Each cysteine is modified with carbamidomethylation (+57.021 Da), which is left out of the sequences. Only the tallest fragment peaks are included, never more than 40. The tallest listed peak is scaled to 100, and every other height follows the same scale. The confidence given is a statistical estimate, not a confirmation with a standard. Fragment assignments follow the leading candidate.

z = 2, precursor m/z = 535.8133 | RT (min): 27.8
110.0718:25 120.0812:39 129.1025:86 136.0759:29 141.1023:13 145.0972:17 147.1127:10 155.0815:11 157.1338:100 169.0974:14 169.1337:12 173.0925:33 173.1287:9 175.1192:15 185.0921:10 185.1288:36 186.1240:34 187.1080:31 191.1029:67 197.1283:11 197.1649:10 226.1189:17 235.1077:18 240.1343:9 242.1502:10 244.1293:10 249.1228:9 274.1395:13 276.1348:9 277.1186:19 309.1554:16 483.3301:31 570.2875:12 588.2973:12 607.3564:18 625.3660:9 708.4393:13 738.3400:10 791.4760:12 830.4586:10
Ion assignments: 157.1338: a2 | 191.1029: y2 | 185.1288: b2 | 173.0925: y2-H2O | 483.3301: b5 | 226.1189: internal PGA | 708.4393: b8 | 274.1395: internal TAT | 588.2973: y7 | 570.2875: y7-H2O | 791.4760: b9-H2O | 244.1293: y3-H2O | 242.1502: b3
First choice: ALGKLPGATATA (prob. 0.90)
Formula: C47H83N13O15
Monoisotopic mass: 1069.6132 Da
Error: -1.0 ppm
Share of listed intensity explained: 42%
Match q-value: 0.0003
Protein: Uncharacterized protein (BOX15_Mlig021811g1, A0A267E271)
Position in protein: 415-426
Organism: Macrostomum lignano

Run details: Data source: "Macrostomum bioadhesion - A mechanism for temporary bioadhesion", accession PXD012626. The specimen is from Macrostomum lignano. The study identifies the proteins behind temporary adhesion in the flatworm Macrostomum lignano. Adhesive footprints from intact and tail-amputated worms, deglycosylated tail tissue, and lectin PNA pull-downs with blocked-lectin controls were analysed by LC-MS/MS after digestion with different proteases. Conditions of this sample: strain: DV1. Protease for the digest: trypsin. Run on Q Exactive, fragmented with HCD.